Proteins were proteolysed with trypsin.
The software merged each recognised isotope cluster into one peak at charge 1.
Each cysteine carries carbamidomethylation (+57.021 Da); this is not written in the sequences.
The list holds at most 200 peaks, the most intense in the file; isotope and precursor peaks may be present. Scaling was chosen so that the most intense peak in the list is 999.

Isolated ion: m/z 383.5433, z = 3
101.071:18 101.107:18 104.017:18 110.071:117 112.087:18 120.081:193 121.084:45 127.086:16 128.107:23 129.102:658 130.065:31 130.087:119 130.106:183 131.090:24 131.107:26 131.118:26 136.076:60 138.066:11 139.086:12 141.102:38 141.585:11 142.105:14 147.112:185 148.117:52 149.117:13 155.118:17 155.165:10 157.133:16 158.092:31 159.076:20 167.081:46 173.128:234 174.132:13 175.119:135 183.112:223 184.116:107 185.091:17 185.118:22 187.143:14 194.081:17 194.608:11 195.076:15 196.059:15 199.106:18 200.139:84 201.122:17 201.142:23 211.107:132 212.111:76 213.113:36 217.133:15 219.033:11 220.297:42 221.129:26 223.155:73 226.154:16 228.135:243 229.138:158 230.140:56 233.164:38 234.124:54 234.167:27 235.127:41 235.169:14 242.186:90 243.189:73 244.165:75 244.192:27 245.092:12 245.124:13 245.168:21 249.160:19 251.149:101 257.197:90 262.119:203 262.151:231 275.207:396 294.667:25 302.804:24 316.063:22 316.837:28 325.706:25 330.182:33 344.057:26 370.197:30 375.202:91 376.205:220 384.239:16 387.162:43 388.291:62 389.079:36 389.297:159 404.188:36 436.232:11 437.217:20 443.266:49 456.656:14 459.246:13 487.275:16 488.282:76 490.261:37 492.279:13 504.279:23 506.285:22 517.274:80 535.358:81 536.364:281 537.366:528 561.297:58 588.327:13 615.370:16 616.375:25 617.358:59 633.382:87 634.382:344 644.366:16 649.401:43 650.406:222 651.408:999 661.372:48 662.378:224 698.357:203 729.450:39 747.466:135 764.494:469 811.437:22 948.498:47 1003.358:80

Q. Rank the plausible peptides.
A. SIHLHALDSR, 99%

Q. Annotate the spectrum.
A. imm H at 110.071 | imm R-17 at 112.087 | y1-17 at 158.092 | a2 at 173.128 | a2 M+1 at 174.132 | y1 at 175.119 | b2-18 at 183.112 | b2 at 201.122 | b4-18^2+ at 217.133 | y2-17 at 245.124 | y2 at 262.151 | b5^2+ at 294.667 | y8^3+ at 316.837 | b6^2+ at 330.182 | y4 at 490.261 | y5 at 561.297 | b5 at 588.327 | y6 at 698.357 | y7 at 811.437 | y8 at 948.498